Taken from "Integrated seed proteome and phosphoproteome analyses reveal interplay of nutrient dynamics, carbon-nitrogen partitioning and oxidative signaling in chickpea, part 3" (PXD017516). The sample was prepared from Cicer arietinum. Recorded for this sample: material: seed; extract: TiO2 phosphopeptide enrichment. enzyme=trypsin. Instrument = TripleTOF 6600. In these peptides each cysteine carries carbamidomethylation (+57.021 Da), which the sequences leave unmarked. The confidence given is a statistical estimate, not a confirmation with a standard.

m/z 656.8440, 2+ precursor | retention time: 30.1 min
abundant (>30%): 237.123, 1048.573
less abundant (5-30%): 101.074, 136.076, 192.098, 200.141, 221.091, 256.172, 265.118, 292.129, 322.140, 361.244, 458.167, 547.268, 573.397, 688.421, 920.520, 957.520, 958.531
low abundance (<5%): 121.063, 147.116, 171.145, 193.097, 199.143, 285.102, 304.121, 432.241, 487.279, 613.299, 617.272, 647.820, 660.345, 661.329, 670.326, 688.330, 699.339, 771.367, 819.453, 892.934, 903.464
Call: TYGATMDLVTLK
Estimated confidence: 0.99
Also possible: none found
Elemental formula: C58H97N13O19S
Theoretical neutral mass: 1311.6744 Da
Precursor mass error: -0.8 ppm
Bond coverage: 7 of 11
Protein: Heat shock 70 kDa protein 8 (LOC101509245, A0A1S2YX55)
Protein positions: 557-568
Organism: Cicer arietinum
Measured neutral mass: 1311.673 Da
Order not shown by the fragments: T1-Y2, T5-M6, L8-V9, T10-L11
Peak identities:
* 136.08 = Y immonium
* 147.12 = y1
* 193.10 = int. YG-CO
* 221.09 = int. YG
* 237.12 = a2
* 265.12 = b2
* 292.13 = int. YGA
* 322.14 = b3
* 361.24 = y3
* 487.28 = y9-H2O++
* 573.40 = y5
* 688.42 = y6
* 920.52 = y8
* 1048.57 = y10